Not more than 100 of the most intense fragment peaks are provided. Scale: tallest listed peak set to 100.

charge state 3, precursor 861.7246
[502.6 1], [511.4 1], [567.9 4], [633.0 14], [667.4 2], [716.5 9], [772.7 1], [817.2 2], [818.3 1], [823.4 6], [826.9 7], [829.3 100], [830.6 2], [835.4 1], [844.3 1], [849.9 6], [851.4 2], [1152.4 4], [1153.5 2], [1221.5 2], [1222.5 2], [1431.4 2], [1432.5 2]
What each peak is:
mz,ion
567.9,b(9)-H2O 2+
633.0,y(9) 2+
716.5,y(10) 2+
829.3,parent-H3PO4 3+
1152.4,b(9)
1153.5,b(9) M+1
1221.5,b(10)-H3PO4
1222.5,b(10)-H3PO4 M+1
1431.4,y(10)
1432.5,y(10) M+1
Proposed sequence: (+229.16)-DYNASASTIS(+79.97)PPSSM(+15.99)EEDK(+229.16)
How sure: fairly high
Mods: a TMT 6/10/11-plex tag on the N-terminus, phosphorylation on S10, oxidation on M15 and a TMT 6/10/11-plex tag on K19
Elemental formula: C99[13C]8H170N23[15N]2O44PS
Precursor mass error: +0.7 ppm
Bonds covered: 2 of 18
From protein: Microtubule-associated protein 1B (Map1b, P14873)
Position in protein: 1195-1213

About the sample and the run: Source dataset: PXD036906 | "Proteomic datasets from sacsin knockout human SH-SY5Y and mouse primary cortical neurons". The biological material was derived from Mus musculus. Proteins were subjected to digestion with trypsin. The data were collected using CID fragmentation. Fragments were measured at unit resolution, so match them within 0.5 m/z.